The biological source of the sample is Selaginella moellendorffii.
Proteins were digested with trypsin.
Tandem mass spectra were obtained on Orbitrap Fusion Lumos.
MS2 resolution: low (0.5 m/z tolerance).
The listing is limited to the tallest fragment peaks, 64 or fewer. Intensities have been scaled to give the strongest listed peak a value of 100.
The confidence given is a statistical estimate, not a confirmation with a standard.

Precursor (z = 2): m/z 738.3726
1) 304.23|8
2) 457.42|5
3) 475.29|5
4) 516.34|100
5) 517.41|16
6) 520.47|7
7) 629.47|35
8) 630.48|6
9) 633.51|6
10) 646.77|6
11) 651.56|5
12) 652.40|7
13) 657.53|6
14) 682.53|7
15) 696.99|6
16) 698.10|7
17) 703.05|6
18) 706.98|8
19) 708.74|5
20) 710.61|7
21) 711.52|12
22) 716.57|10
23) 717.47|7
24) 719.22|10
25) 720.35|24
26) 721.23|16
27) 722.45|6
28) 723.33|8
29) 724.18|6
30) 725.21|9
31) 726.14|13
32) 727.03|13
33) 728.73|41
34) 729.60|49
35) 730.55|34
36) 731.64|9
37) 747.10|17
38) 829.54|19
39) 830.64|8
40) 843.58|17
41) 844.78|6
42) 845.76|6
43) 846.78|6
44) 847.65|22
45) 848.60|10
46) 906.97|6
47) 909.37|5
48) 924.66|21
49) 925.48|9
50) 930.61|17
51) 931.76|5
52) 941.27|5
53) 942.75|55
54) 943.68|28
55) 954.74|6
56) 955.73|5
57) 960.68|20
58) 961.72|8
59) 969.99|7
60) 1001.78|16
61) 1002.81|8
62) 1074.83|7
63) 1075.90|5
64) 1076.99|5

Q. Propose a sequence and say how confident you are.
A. SSSAAAASLTIPDER
Confidence: firm

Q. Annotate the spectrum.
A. 516.34 y4; 729.60 p-18^2+; 629.47 y5; 730.55 y6; 847.65 b10; 960.68 b11; 829.54 b10-18; 930.61 y8; 843.58 y7; 517.41 y4 iso1; 1001.78 y9; 848.60 b10 iso1; 731.64 y6 iso1; 961.72 b11 iso1; 304.23 y2; 830.64 b10-18 iso1; 1002.81 y9 iso1; 630.48 y5 iso1; 633.51 b8; 844.78 y7 iso1; 931.76 y8 iso1; 475.29 b6

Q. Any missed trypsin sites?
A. No, none.

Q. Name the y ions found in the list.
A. y2, y4, y5, y6, y7, y8 and y9.

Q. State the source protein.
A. mitochondrial processing peptidase (SELMODRAFT_158279, D8SU22), residues 21 to 35 (other genes whose proteins hold it: 1).

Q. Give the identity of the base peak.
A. The peak at m/z 516.34 is y4: the last 4 residues (PDER), charge 1+.